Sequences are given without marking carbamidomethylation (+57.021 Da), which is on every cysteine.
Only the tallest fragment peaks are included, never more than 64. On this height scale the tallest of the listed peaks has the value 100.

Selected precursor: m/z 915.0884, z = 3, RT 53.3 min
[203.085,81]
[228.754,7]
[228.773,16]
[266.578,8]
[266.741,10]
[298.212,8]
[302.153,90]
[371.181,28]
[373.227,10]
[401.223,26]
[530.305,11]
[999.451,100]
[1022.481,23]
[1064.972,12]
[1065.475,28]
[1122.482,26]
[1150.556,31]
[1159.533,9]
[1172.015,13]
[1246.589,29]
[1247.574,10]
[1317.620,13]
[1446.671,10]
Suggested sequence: AMVVVDMPFGSYEASHEEAYANAVR, 99%
Theoretical neutral mass: 2742.2418 Da
Explained intensity: 82%
Backbone bonds with an ion: 12 of 24
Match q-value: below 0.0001
Source protein: 3-methyl-2-oxobutanoate hydroxymethyltransferase (panB, B8GVL8)
Residues: 85-109
Taxon: Caulobacter vibrioides
Precursor neutral mass: 2742.243 Da
Residues whose order the peaks leave open: A1-M2, P8-Y12, E17-Y20, A21-R25
What each peak is: 203.085 -> b2; 298.212 -> int VVV; 302.153 -> b3; 373.227 -> a4; 401.223 -> b4; 530.305 -> y5; 999.451 -> y18²⁺; 1022.481 -> y9; 1064.972 -> y19²⁺; 1065.475 -> y19²⁺ isotope; 1122.482 -> y20²⁺; 1159.533 -> y10; 1172.015 -> y21²⁺; 1246.589 -> y11; 1317.620 -> y12; 1446.671 -> y13

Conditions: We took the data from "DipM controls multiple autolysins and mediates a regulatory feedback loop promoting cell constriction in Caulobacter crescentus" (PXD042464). Sample organism: Caulobacter vibrioides. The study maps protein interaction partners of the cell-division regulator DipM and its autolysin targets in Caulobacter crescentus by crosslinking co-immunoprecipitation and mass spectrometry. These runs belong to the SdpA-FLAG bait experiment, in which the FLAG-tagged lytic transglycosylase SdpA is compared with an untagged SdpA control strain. Conditions of this sample: strain: NA1000 derivative; material: cells; extract: anti-FLAG co-immunoprecipitation after formaldehyde crosslinking. Enzymatic digestion was performed using trypsin. Spectra were recorded on Q Exactive Plus using HCD fragmentation.